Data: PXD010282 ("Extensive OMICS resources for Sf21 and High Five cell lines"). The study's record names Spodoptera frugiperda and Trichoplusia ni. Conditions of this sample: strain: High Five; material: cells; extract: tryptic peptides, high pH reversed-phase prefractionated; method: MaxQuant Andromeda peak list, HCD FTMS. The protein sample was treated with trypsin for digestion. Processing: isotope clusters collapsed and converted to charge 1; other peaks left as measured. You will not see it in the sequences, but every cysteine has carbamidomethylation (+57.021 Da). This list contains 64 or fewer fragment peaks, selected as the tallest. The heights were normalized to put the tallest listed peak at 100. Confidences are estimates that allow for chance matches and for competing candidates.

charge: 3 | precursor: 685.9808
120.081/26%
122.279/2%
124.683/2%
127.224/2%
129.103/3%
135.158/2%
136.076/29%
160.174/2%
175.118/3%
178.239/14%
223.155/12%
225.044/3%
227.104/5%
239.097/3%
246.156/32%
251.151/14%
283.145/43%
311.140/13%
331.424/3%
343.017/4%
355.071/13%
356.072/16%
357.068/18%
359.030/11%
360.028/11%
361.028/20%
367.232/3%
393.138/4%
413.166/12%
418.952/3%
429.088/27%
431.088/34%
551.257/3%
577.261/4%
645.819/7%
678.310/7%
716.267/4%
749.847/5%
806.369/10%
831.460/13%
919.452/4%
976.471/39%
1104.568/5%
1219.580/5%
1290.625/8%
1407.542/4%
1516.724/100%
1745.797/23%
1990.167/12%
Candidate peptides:
1) FYNDPEADKGLQTSEDAR - 0.99
Chemical formula: C87H130N24O34
Monoisotopic mass: 2054.9181 Da
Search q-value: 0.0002
Protein's organism: Trichoplusia ni
Precursor neutral mass: 2054.921 Da
Matched peaks:
| m/z | ion |
|---|---|
| 120.08 | F immonium |
| 136.08 | Y immonium |
| 175.12 | y1+ |
| 227.10 | int PE |
| 246.16 | y2+ |
| 283.15 | a2+ |
| 311.14 | b2+ |
| 393.14 | int YND |
| 413.17 | int DPEA |
| 577.26 | y5+ |
| 645.82 | y12++ |
| 678.31 | y6+ |
| 806.37 | y7+ |
| 919.45 | y8+ |
| 976.47 | y9+ |
| 1104.57 | y10+ |
| 1219.58 | y11+ |
| 1290.63 | y12+ |
| 1516.72 | y14+ |
| 1745.80 | y16+ |